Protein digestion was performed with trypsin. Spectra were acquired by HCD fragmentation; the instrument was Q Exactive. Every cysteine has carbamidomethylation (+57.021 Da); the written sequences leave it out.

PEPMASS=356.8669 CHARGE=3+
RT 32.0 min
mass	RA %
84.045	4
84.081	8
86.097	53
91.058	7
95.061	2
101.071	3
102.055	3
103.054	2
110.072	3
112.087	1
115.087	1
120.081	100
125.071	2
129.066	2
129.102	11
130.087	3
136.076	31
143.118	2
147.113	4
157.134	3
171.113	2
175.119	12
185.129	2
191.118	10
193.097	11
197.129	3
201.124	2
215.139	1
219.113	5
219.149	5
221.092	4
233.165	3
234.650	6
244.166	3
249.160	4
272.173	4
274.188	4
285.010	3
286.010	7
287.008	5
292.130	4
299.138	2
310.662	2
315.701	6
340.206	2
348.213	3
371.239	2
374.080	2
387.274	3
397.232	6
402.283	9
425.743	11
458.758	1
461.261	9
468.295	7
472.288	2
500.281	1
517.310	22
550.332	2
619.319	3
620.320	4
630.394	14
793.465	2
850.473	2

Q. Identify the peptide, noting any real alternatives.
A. FAGYIDKVR, 99%

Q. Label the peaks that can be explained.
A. 84.081 = Imm-K-NH3, 86.097 = Imm-L/I, 101.071 = AG-CO internal, 112.087 = Imm-R-NH3, 120.081 = Imm-F, 129.066 = AG internal, 136.076 = Imm-Y, 175.119 = y1, 191.118 = a2, 193.097 = GY-CO internal, 219.113 = b2, 221.092 = GY internal, 274.188 = y2, 292.130 = AGY internal, 315.701 = y5^2, 397.232 = y6^2, 402.283 = y3, 425.743 = y7^2, 461.261 = y8^2, 500.281 = y4-NH3, 517.310 = y4, 630.394 = y5, 850.473 = y7

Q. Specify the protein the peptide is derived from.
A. Neurofilament heavy polypeptide (NEFH, P12036, Homo sapiens), residues 108 to 116; the same sequence is also encoded elsewhere (other genes: 1).

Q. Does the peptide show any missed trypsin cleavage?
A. Yes, 1; the enzyme did not cut after K7.

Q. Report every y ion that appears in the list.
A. y1, y2, y3, y4, y5, y6, y7 and y8.